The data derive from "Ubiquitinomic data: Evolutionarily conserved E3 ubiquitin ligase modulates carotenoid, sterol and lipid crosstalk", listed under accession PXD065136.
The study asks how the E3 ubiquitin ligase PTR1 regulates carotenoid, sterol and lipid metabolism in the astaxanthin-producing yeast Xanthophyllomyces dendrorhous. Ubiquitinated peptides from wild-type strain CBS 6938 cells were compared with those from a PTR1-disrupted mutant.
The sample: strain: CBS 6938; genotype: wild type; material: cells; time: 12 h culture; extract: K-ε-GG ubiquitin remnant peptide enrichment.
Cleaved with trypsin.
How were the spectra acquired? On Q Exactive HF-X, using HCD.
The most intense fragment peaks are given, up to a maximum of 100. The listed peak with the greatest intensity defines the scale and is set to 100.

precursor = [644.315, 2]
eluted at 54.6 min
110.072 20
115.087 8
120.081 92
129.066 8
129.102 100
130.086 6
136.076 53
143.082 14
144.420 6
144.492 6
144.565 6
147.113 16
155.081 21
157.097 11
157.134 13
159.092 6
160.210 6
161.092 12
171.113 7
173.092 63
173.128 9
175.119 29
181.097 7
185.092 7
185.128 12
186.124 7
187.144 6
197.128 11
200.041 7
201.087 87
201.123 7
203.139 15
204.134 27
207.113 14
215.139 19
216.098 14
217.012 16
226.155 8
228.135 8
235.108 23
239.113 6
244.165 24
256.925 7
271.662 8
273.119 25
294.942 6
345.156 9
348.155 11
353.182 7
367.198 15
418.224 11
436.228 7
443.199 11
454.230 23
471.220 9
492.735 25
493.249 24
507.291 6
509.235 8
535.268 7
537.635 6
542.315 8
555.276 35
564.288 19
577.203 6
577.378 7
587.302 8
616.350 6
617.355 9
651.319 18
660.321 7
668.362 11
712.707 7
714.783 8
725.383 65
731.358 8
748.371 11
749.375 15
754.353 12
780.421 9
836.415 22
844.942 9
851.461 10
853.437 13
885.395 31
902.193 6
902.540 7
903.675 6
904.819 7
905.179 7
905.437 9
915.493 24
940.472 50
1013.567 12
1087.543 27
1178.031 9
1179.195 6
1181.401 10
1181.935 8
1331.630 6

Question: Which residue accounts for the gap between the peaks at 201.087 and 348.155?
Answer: Gap 147.068: phenylalanine (F), residue mass 147.068.

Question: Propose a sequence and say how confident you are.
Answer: AEFSQGLTSYGK
Reliability: 99%

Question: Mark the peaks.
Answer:
mz,ion
129.10,y1-H2O
120.08,immonium F
201.09,b2
725.38,y7
173.09,a2
136.08,immonium Y
940.47,y9
555.28,y5
1087.54,y10
204.13,y2
273.12,internal SQG
454.23,y4
836.42,y8-NH3
147.11,y1
367.20,y3
853.44,y8
348.16,b3
668.36,y6
186.12,y2-H2O
535.27,y10-H2O^2+
130.09,y1-NH3

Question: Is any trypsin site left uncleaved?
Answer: None.

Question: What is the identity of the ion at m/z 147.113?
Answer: m/z: 147.113 | Ion: y1 | Description: the last residue (K), charge 1+

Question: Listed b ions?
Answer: b2 and b3.